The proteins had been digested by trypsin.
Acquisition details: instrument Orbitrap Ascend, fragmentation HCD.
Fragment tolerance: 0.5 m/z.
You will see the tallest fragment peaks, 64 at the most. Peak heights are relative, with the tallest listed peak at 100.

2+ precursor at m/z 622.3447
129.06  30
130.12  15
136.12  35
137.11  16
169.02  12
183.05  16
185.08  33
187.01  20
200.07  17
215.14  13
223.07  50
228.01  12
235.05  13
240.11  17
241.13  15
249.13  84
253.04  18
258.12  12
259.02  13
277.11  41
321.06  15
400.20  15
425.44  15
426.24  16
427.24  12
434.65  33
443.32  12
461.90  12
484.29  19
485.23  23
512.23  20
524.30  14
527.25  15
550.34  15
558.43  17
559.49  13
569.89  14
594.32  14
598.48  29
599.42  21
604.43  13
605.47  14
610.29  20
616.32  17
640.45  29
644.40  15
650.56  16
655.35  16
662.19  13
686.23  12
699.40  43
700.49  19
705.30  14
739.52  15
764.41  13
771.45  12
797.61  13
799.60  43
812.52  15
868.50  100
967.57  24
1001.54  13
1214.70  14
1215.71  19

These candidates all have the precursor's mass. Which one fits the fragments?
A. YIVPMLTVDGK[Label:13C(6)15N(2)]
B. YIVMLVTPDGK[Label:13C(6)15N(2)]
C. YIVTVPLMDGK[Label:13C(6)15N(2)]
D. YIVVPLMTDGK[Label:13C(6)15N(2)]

YIVPMLTVDGK[Label:13C(6)15N(2)], choice A. Ion types: b and y; matched: 11 for A, 5 for B, 5 for C and 6 for D.

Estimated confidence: secure
Peak identities: 249.13 is a2, 259.02 is b2-H2O, 277.11 is b2, 426.24 is y4, 434.65 is y8++, 484.29 is y9++, 527.25 is y5, 604.43 is b5, 640.45 is y6, 699.40 is b6-H2O, 700.49 is b6-H2O 13C, 771.45 is y7, 868.50 is y8, 967.57 is y9